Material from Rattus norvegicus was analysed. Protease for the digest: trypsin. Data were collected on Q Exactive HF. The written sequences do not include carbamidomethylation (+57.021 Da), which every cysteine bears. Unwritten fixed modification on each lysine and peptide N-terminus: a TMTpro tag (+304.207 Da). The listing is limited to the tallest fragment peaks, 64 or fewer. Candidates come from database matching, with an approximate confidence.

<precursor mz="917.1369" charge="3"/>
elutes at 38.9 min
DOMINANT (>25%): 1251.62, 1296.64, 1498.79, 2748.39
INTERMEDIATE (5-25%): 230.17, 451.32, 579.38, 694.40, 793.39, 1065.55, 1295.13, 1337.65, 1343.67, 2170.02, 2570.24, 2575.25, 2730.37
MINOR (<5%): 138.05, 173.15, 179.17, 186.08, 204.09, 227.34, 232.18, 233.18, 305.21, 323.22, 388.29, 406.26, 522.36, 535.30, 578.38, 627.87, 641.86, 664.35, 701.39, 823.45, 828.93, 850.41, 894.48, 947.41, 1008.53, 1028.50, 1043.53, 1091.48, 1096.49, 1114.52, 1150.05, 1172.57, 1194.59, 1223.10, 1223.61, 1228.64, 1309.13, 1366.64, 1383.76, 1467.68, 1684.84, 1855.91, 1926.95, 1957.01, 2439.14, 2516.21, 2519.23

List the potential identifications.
{"TEEEGKTDGEGNAEDGAK": 0.99}

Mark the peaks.
- y1 +K, 451.32
- y2 +A, 522.36
- y3 +G, 579.38
- y4 +D, 694.40
- y5 +E, 823.45
- y6 +A, 894.48
- y7 +N, 1008.53
- y8 +G, 1065.55
- y9 +E, 1194.59
- y10 +G, 1251.62
- y11 +D, 1366.64
- y12 +T, 1467.68
- y14 +GK, 1957.01
- y15(2+) +E, 1043.53
- y17(2+) +EE, 1172.57
- b1 +T, 406.26
- b2 +E, 535.30
- b3 +E, 664.35
- b4 +E, 793.39
- b5 +G, 850.41
- b6(2+) +K, 641.86
- b7 +T, 1383.76
- b8 +D, 1498.79
- b10 +GE, 1684.84
- b12 +GN, 1855.91
- b13 +A, 1926.95
- b14(2+) +E, 1028.50
- b16(2+) +DG, 1114.52
- b17(2+) +A, 1150.05
- cleaved tag, 305.21

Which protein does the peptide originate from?
Sodium channel regulatory subunit beta-2 (Scn2b, P54900), residues 198 to 215.